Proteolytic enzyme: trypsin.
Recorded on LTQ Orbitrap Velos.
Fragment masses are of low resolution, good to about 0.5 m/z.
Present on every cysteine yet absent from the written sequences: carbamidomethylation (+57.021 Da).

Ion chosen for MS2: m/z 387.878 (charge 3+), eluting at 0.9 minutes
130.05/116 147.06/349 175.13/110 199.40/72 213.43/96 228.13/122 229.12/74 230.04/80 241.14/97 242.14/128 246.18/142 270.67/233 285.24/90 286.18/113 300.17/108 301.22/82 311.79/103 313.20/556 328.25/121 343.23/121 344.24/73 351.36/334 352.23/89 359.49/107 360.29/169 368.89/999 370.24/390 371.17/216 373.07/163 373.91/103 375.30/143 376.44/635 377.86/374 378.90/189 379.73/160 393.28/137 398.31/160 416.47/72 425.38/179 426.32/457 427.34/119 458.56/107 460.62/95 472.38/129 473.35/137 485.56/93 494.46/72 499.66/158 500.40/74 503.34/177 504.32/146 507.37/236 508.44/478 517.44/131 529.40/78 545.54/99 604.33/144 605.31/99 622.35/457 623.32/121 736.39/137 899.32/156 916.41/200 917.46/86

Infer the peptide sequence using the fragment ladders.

Charge 3+ and m/z 387.878 put the neutral mass of the precursor at 1160.612 Da.

Stepping through the y ions from the C-terminus, beginning from water plus a proton (19.018):
y1 147.06: +128.04 = K/Q
y2 246.18: +99.12 = V
y3 393.28: +147.10 = F
y4 507.37: +114.09 = N
y5 622.35: +114.98 = D
y6 736.39: +114.04 = N
Gap from the last y ion to MH+: 425.23 = a stretch of undetermined residues

Start at 1.007 (a proton) and follow the b series from the N-terminus:
b? 242.14: +241.13 = tentatively K/Q + L/I, order unknown
b? 313.20: +71.06 = A
b? 426.32: +113.12 = L/I
b? 916.41: +490.09 = a stretch of undetermined residues
Subtract the last b ion from the whole peptide (MH+, less water): 227.20 = tentatively A + R, or K/Q + V, or L/I + N, order unknown

Sequence with mass gaps: <gap 241.13>ALNDNFV(K/Q). L = Leu or Ile.

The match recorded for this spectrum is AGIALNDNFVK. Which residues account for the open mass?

241.13 = AGI (calculated 241.143)
Peptide mass: 1160.619 Da (calculated).

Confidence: 0.99
Peak annotations: {"368.89": "y6++", "376.44": "b8-H2O++", "313.20": "b4", "508.44": "b10++", "426.32": "b5", "622.35": "y5", "147.06": "y1", "507.37": "y4", "270.67": "b6++", "916.41": "b9", "425.38": "y7++", "375.30": "y3-H2O", "246.18": "y2", "736.39": "y6", "393.28": "y3", "517.44": "y9++", "242.14": "b3", "328.25": "b7++", "623.32": "y5 isotope", "427.34": "b5 isotope", "311.79": "y5++", "285.24": "a4", "917.46": "b9 isotope", "416.47": "y7-H2O++"}